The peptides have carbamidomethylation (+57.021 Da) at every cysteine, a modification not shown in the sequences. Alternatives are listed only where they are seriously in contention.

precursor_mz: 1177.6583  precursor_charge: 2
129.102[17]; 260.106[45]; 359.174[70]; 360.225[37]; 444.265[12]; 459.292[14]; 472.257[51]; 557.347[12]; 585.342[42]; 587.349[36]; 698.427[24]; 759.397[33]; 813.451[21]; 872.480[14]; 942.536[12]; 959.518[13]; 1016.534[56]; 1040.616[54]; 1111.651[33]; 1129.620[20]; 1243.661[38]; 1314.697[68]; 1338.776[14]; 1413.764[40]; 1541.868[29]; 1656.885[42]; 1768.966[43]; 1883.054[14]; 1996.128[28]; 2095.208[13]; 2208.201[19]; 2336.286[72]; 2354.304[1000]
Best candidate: MQVILLDKVANLGSLGDQVNVK
Confidence: confident, 99%
Close rivals: nothing close
Modified residues: none | Monoisotopic mass: 2353.3039 Da | Mass error: -0.8 ppm | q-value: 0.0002 | Protein match: Large ribosomal subunit protein bL9 (rplI, P0A7R3) | Protein positions: 1-22 | Organism: Escherichia coli | Precursor neutral mass: 2353.302 Da | Order not shown by the fragments: M1-Q2, G16-D17, N20-V21
Peak annotations: [(2354.304, "parent"), (359.174, "b3"), (1314.697, "y13"), (1016.534, "y10"), (1040.616, "b9"), (472.257, "b4"), (260.106, "b2"), (585.342, "b5"), (1656.885, "y16"), (1413.764, "y14"), (1243.661, "y12"), (360.225, "y3"), (587.349, "y5"), (759.397, "y7"), (1111.651, "b10"), (1541.868, "y15"), (1996.128, "y19"), (698.427, "b6"), (813.451, "b7"), (1129.620, "y11"), (2208.201, "b21"), (129.102, "y1-H2O"), (459.292, "y4"), (1883.054, "y18"), (872.480, "y8"), (1338.776, "b12"), (959.518, "y9"), (2095.208, "y20"), (444.265, "a4"), (557.347, "a5")]

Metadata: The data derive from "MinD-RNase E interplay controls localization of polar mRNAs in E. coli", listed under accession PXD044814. Organism of origin: Escherichia coli. Minicells purified and lysed; anti-GFP pull-down of MS2-GFP-bound mRNA-protein complexes; on-bead trypsin digestion, C18 stage tips; nano-UPLC (Easy-nLC1000) 240-min gradient on Q Exactive Plus, HCD; MaxQuant/Perseus analysis. Recorded for this sample: strain: chi1488 (minicell-producing); material: minicells (cell poles); extract: anti-GFP pull-down of MS2-GFP-bound RNA, on-bead tryptic digest. The protein sample was treated with trypsin for digestion. Recorded on Q Exactive Plus. Note that fragments of known charge are reported as if singly charged.